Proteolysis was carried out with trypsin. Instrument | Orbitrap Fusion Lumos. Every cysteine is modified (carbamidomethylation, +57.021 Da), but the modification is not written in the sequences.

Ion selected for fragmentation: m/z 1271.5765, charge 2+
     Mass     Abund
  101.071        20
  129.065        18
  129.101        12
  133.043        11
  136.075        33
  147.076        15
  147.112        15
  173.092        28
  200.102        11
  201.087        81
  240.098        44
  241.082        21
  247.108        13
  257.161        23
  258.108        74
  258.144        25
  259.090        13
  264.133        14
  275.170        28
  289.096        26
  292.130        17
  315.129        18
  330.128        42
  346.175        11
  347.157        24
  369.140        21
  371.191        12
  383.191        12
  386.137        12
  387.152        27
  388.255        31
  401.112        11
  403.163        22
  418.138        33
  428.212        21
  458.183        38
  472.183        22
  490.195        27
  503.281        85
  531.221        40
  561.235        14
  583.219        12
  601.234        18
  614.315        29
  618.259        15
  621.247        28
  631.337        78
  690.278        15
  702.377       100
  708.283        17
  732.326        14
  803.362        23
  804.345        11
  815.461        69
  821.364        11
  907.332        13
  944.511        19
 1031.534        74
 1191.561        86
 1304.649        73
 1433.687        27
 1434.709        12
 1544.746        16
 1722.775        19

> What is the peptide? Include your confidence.
AEEQYSLCQELCSELAQDLQK
Est. probability: 99%

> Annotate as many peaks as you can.
y6 = 702.377, y10 = 1191.561, y4 = 503.281, b2 = 201.087, y5 = 631.337, int EQ = 258.108, y9 = 1031.534, y11 = 1304.649, y7 = 815.461, int EQ-H2O = 240.098, b3 = 330.128, int LCQE = 531.221, b4 = 458.183, immonium Y = 136.075, int CQE = 418.138, y3 = 388.255, y5-NH3 = 614.315, a2 = 173.092, b5 = 621.247, y2 = 275.170, int ELCS = 490.195, int EEQ = 387.152, y12 = 1433.687, int CQ = 289.096, y2-NH3 = 258.144, b7-H2O = 803.362, y2-H2O = 257.161, int ELC = 403.163, int LAQD = 428.212, int EEQ-H2O = 369.140, int EE-H2O = 241.082, immonium Q = 101.071, y8 = 944.511, int AQD = 315.129, int QY = 292.130, b6 = 708.283, b6-H2O = 690.278, y1 = 147.112, int QY-CO = 264.133, int EE = 259.090, y1-H2O = 129.101, int QEL = 371.191, int AQ = 200.102, b7 = 821.364, b7-NH3 = 804.345, immonium C(cam) = 133.043

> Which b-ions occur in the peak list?
b2, b3, b4, b5, b6 and b7.